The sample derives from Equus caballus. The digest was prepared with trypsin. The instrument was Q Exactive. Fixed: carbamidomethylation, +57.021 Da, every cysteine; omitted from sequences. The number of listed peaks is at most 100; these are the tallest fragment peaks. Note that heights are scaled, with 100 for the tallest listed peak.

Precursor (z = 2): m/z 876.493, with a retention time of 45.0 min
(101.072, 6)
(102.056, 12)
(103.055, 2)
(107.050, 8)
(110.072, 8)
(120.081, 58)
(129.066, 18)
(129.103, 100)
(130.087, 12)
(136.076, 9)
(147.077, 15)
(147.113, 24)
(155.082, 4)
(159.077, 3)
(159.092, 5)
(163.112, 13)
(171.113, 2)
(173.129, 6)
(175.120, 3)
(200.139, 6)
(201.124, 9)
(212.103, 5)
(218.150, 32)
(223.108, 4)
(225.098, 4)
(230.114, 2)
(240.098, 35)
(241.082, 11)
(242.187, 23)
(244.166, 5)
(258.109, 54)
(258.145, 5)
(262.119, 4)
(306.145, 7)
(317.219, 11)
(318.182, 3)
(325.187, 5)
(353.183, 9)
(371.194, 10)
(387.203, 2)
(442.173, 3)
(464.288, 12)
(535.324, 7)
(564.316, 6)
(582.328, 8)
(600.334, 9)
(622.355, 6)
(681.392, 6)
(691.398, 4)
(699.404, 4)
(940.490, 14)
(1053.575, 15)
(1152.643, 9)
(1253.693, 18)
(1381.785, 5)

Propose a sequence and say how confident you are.
EQLKTVLGNFSAFVAK (very strong)

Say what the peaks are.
[(101.072, "Imm-Q"), (102.056, "a1"), (120.081, "Imm-F"), (129.103, "y1-H2O"), (130.087, "y1-NH3"), (147.113, "y1"), (159.077, "int(SA)"), (171.113, "int(LG)"), (200.139, "y2-H2O"), (201.124, "y2-NH3"), (218.150, "y2"), (230.114, "a2"), (240.098, "b2-H2O"), (241.082, "b2-NH3"), (242.187, "int(LK)"), (258.109, "b2"), (262.119, "int(NF)"), (306.145, "int(FSA)"), (317.219, "y3"), (318.182, "int(AFV)"), (353.183, "b3-H2O"), (371.194, "b3"), (464.288, "y4"), (535.324, "y5"), (582.328, "b5-H2O"), (600.334, "b5"), (622.355, "y6"), (681.392, "b6-H2O"), (691.398, "y13(2+)"), (699.404, "b6"), (940.490, "y9"), (1053.575, "y10"), (1152.643, "y11"), (1253.693, "y12"), (1381.785, "y13")]

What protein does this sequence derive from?
Albumin (ALB, P35747), residues 565 to 580.

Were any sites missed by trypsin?
1, namely after K4.

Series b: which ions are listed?
b2, b3, b5 and b6.

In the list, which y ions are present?
y1, y2, y3, y4, y5, y6, y9, y10, y11, y12 and y13.